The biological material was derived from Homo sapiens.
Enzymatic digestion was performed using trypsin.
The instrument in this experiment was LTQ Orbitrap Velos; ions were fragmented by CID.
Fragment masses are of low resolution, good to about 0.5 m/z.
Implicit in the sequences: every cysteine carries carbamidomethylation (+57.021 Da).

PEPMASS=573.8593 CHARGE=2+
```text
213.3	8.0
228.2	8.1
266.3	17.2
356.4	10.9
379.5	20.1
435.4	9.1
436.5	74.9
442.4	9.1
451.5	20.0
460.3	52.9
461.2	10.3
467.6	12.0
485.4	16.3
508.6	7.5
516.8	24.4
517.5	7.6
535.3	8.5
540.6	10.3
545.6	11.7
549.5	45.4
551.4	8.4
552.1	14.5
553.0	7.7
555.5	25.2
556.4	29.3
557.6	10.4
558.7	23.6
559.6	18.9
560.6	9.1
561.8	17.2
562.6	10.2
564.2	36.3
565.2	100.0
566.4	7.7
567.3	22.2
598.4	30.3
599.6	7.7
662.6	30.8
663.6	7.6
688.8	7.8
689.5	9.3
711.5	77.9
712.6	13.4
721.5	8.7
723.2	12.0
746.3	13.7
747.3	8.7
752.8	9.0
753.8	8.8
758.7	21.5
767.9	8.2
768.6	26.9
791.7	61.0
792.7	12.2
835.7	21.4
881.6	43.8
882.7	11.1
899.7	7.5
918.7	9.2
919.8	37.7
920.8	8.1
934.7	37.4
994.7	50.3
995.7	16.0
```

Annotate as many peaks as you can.
m/z 565.2: parent-H2O++
m/z 711.5: b7
m/z 436.5: y4
m/z 791.7: y7
m/z 994.7: b10
m/z 549.5: y5
m/z 881.6: b9
m/z 919.8: y8
m/z 662.6: y6
m/z 598.4: b6
m/z 768.6: b8
m/z 379.5: y3
m/z 266.3: y2
m/z 485.4: b5
m/z 995.7: b10 13C
m/z 712.6: b7 13C
m/z 792.7: y7 13C
m/z 545.6: y10++
m/z 882.7: b9 13C
m/z 356.4: b4
m/z 228.2: b3
m/z 920.8: y8 13C
m/z 599.6: b6 13C
m/z 663.6: y6 13C

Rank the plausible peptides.
GGIQELIGLIK[+6.0201]
ID confidence: 90%
Lower-ranked matches: none in contention

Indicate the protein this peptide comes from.
Replication factor C subunit 1 (RFC1, P35251), residues 732 to 742.

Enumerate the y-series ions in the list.
y2, y3, y4, y5, y6, y7, y8 and y10.